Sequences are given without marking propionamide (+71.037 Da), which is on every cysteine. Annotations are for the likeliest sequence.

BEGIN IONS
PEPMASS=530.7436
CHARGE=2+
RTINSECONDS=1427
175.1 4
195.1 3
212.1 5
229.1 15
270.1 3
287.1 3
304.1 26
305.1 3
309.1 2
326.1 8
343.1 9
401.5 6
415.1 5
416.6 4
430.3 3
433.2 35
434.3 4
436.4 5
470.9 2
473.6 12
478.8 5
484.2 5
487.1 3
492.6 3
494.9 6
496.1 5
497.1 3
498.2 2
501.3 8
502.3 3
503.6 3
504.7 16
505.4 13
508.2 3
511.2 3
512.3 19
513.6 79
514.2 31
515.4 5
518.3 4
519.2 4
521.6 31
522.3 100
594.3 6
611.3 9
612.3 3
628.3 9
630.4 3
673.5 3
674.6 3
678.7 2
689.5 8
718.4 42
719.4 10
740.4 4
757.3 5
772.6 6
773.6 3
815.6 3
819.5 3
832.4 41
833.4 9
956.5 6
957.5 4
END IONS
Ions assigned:
y1 175.1
b2-NH3 212.1
b2 229.1
y2 304.1
b3-NH3 326.1
b3 343.1
y3-H2O 415.1
y3 433.2
y3 13C 434.3
y7(2+) 473.6
a4 501.3
b4-H2O 511.2
b4-NH3 512.3
precursor-H2O(2+) 521.6
b5-NH3 611.3
b5-NH3 13C 612.3
b5 628.3
y5 718.4
y5 13C 719.4
b6-NH3 740.4
b6 757.3
y6 832.4
y6 13C 833.4
Peptide call: NNNWVEER - almost certain, 99%
Theoretical neutral mass: 1059.4734 Da | Bonds covered: 6 of 7 | Observed mass: 1059.473 Da | Stretches of unproven order: W4-V5

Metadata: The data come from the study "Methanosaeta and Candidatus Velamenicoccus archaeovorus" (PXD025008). The sample: run type: fraction series; organism: Methanosaeta and Candidatus Velamenicoccus archaeovorus (enrichment culture); material: cells; medium: methanogenic medium with limonene as carbon source; fraction: gel slice 10. The digest was prepared with trypsin. Instrument: LTQ Orbitrap Velos; fragmentation: CID. MS2 resolution: low (0.5 m/z tolerance).